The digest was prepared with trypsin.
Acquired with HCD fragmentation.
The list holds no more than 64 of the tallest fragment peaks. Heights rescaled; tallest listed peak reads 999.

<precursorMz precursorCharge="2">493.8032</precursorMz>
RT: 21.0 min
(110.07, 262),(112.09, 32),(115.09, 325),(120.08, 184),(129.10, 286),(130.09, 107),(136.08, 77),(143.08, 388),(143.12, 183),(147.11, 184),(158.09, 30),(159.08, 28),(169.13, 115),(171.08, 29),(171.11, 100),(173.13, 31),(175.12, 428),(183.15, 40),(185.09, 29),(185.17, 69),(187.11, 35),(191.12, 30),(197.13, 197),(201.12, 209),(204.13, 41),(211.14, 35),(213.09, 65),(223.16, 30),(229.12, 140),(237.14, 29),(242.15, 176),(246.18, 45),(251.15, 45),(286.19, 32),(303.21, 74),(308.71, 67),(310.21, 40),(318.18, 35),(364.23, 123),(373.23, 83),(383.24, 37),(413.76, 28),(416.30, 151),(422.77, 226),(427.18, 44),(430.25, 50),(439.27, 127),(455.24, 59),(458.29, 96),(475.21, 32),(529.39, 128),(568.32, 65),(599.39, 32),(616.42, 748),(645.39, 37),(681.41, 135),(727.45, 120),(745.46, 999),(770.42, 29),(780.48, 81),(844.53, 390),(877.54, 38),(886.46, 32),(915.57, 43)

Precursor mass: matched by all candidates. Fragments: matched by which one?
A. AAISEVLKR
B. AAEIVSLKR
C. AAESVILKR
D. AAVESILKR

D

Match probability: 99%
What each peak is:
mz,ion
112.09,immonium R-NH3
115.09,a2
143.08,b2
143.12,int(AV-CO)
158.09,y1-NH3
171.11,int(AV)
173.13,int(SI-CO)
175.12,y1
201.12,int(SI)
229.12,int(VE)
242.15,b3
286.19,y2-NH3
303.21,y2
308.71,y5++
364.23,y6-H2O++
373.23,y6++
413.76,y7-H2O++
416.30,y3
422.77,y7++
458.29,y8++
529.39,y4
599.39,y5-NH3
616.42,y5
727.45,y6-H2O
745.46,y6
844.53,y7
915.57,y8